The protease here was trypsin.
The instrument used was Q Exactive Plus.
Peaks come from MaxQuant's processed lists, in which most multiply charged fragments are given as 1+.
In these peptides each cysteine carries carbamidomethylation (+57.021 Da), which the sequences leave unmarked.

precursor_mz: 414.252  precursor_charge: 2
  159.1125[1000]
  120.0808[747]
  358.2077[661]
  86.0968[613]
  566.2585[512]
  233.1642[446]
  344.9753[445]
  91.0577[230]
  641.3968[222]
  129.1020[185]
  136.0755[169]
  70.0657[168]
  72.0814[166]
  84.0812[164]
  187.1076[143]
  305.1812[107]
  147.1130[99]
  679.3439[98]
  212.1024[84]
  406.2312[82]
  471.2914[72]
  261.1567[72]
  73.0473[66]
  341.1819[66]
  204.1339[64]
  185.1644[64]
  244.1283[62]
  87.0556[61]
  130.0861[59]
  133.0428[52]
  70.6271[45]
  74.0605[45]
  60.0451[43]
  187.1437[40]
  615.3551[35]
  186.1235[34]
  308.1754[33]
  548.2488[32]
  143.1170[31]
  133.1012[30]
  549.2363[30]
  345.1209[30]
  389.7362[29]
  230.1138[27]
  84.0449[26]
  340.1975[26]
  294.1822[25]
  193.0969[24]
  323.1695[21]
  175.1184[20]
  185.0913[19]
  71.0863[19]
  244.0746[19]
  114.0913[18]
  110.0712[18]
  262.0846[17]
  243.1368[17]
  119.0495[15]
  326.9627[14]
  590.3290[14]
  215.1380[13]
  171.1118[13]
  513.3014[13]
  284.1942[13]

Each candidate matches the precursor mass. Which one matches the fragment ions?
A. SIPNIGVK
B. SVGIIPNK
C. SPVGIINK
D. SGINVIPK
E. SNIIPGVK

Pick B, SVGIIPNK.

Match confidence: 0.99
Peak labels: y1 at 147.1130, y2 at 261.1567, y3 at 358.2077, y4 at 471.2914, y6 at 641.3968, b2 at 187.1076, b3 at 244.1283, y1-H2O at 129.1020, y1-NH3 at 130.0861, y3-H2O at 340.1975, y3-NH3 at 341.1819, a1 at 60.0451, a2 at 159.1125, int(GI-CO) at 143.1170, int(GI) at 171.1118, int(PN) at 212.1024, int(GII) at 284.1942, Imm-P at 70.0657, Imm-V at 72.0814, Imm-K-NH3 at 84.0812, Imm-L/I at 86.0968, Imm-N at 87.0556